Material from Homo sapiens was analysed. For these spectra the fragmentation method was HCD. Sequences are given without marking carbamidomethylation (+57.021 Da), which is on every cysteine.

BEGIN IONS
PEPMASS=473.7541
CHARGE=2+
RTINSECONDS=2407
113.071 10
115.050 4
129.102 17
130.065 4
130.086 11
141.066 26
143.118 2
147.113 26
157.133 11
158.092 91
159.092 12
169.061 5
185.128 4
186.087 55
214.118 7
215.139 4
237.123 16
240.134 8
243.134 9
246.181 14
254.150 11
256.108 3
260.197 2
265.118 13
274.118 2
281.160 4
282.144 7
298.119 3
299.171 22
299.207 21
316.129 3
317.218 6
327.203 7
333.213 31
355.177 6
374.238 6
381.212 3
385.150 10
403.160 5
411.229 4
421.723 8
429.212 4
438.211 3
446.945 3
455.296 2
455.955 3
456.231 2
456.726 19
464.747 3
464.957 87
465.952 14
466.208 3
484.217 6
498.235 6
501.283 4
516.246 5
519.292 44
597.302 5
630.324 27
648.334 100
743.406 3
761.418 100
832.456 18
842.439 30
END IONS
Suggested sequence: NAIEWSVK (prob. 0.99)
Calculated mass: 945.4920 Da | Matched intensity: 66% | Observed mass: 945.494 Da | Order taken from the database: none
Fragment assignments: {"129.10": "y1-H2O", "130.09": "y1-NH3", "147.11": "y1", "157.13": "AI-CO internal", "158.09": "a2", "159.09": "imm W", "169.06": "b2-NH3", "185.13": "AI internal", "186.09": "b2", "215.14": "IE-CO internal", "243.13": "IE internal", "246.18": "y2", "256.11": "WS-H2O internal", "274.12": "WS internal", "281.16": "b3-H2O", "282.14": "b3-NH3", "298.12": "EW-H2O internal", "299.17": "b3", "316.13": "EW internal", "333.21": "y3", "381.21": "y6^2", "385.15": "EWS-H2O internal", "403.16": "EWS internal", "429.21": "IEW internal", "464.75": "prec-H2O^2", "501.28": "y4-H2O", "516.25": "IEWS internal", "519.29": "y4", "630.32": "y5-H2O", "648.33": "y5", "743.41": "y6-H2O", "761.42": "y6", "832.46": "y7"}